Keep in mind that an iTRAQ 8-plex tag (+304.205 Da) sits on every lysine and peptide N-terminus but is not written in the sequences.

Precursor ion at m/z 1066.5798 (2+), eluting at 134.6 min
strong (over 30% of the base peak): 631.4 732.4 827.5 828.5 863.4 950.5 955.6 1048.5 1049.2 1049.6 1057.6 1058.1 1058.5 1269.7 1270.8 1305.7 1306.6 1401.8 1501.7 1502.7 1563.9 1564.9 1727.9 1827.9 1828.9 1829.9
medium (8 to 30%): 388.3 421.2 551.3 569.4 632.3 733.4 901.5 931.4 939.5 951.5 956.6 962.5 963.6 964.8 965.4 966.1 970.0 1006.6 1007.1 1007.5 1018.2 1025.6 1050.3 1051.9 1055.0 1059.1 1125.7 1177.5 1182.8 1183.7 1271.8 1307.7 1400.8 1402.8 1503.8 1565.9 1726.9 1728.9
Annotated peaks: 421.2 (y3); 551.3 (b2-H2O); 569.4 (b2); 631.4 (y5); 632.3 (y5 13C); 732.4 (b3); 733.4 (b3 13C); 827.5 (y7); 828.5 (y7 13C); 863.4 (b4); 950.5 (b5); 951.5 (b5 13C); 955.6 (y8); 956.6 (y8 13C); 1007.5 (b6); 1058.1 (parent-H2O++); 1125.7 (y10); 1177.5 (b8); 1182.8 (y11); 1183.7 (y11 13C); 1269.7 (y12); 1270.8 (y12 13C); 1305.7 (b9); 1306.6 (b9 13C); 1400.8 (y13); 1501.7 (b11); 1563.9 (y14); 1564.9 (y14 13C); 1726.9 (y15)
ID: TYYMSGGLQPVPIVFR
Probability: 0.99
Next best: -
Modified residues: only the fixed ones; Molecular formula: C93[13C]7H154N23[15N]O25S; Bond coverage: 10 of 15; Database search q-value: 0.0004; Protein's organism: Homo sapiens; Precursor neutral mass: 2131.145 Da

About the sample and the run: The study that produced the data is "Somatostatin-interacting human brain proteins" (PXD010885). Species sampled: Homo sapiens. Recorded for this sample: material: brain frontal lobe extract; clinical group: non-dementia postmortem; extract: streptavidin affinity capture eluate with biotinylated somatostatin peptide baits; mixed baits: SST28, SST14, SST14Δ7–10 control. Peptides were produced with trypsin as the protease. Mass spectrometer Orbitrap Fusion ETD, fragmentation CID. The fragment scans are low resolution (about ±0.5 m/z).